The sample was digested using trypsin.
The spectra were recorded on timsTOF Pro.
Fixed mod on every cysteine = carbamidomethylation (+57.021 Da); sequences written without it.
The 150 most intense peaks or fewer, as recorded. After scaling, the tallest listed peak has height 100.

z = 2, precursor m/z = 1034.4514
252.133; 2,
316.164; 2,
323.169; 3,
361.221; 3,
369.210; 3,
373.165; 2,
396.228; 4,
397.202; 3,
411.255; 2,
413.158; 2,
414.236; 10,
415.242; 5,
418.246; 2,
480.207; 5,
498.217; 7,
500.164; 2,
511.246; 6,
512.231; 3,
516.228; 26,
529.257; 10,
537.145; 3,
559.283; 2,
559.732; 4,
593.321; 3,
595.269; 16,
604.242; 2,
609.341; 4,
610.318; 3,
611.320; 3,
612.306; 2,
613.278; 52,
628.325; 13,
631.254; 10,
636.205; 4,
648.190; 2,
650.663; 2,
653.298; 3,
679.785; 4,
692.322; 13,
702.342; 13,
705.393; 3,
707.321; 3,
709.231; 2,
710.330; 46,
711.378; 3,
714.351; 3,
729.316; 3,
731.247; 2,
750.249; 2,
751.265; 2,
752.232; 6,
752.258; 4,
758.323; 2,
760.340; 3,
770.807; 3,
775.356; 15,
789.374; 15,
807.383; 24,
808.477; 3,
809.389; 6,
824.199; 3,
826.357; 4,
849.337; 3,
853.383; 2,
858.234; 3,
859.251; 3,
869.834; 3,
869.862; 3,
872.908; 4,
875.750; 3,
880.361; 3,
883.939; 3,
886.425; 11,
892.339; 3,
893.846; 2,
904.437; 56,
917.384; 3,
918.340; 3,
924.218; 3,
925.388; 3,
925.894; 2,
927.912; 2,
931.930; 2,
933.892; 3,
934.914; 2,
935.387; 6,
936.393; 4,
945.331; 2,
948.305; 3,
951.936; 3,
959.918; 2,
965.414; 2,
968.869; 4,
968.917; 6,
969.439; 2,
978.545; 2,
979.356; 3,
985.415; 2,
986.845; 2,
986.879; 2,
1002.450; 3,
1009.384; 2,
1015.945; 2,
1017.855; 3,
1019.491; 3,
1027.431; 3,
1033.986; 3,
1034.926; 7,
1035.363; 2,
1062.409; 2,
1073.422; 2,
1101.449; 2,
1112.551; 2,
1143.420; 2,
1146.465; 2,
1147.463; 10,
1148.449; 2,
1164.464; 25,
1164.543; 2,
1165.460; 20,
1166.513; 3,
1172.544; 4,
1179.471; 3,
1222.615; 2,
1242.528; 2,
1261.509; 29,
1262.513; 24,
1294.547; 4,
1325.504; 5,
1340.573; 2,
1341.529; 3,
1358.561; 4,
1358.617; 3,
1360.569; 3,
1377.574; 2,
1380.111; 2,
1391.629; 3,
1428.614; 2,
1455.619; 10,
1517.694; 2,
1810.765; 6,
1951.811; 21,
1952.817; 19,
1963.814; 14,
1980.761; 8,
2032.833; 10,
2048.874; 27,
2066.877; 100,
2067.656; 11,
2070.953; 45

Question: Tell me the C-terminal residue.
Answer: Proline, symbol P.

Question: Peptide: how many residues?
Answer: The peptide is 19 residues long.

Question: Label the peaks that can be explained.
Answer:
  904.437 y9
  613.278 y6
  710.330 y7
  1261.509 b11
  516.228 y5
  1164.464 b10
  807.383 y8
  1262.513 b11 M+1
  1165.460 b10 M+1
  595.269 y6-18
  789.374 y8-18
  775.356 b7
  692.322 y7-18
  628.325 b6
  886.425 y9-18
  414.236 b4
  1455.619 b13
  529.257 b5
  498.217 y5-18
  511.246 b5-18
  935.387 b8
  415.242 b4 M+1
  1358.561 b12
  936.393 b8 M+1
  396.228 b4-18
  917.384 b8-18
  610.318 b6-18
  512.231 b5-17
  1341.529 b12-17
  397.202 b4-17
  1002.450 prec-64(2+)
  758.323 b7-17

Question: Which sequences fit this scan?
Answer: QSVVDVM(ox)CNDPPPPPTDSP
ID confidence: 0.99